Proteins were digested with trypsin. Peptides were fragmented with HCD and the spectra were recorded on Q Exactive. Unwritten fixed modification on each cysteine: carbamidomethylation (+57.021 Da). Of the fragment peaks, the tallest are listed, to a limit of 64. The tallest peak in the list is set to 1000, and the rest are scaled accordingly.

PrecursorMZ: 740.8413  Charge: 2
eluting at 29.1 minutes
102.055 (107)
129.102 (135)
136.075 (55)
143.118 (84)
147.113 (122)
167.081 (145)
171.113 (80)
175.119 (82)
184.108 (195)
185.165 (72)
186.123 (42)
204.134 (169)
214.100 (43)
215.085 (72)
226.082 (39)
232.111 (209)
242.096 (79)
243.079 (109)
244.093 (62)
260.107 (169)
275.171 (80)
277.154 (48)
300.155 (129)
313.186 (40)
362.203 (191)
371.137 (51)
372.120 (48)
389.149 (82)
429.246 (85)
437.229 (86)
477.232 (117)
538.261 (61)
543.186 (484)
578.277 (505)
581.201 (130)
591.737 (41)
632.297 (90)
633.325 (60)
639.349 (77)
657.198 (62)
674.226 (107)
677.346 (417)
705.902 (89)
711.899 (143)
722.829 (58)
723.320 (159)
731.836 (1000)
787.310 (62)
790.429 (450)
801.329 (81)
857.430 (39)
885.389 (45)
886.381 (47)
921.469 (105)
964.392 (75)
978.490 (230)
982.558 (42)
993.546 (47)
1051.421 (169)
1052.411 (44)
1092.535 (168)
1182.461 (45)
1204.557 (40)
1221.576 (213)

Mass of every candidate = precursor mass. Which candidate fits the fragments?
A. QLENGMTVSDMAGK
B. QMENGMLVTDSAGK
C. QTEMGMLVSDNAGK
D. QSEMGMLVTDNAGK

Candidate B: QMENGMLVTDSAGK.

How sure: 99%
Fragment matches:
731.836: p-H2O++
578.277: y6
543.186: b5-NH3
790.429: y8
677.346: y7
978.490: y10
1221.576: y12
232.111: a2
362.203: y4
204.134: y2
260.107: b2
1092.535: y11
129.102: y1-H2O
147.113: y1
477.232: y5
243.079: b2-NH3
102.055: immonium E
674.226: b6-NH3
921.469: y9
389.149: b3
275.171: y3
242.096: b2-H2O
244.093: int. EN
787.310: b7-NH3
538.261: y11-NH3++
371.137: b3-H2O
372.120: b3-NH3
886.381: b8-NH3
885.389: b8-H2O
186.123: y2-H2O
1204.557: y12-NH3
226.082: int. EN-H2O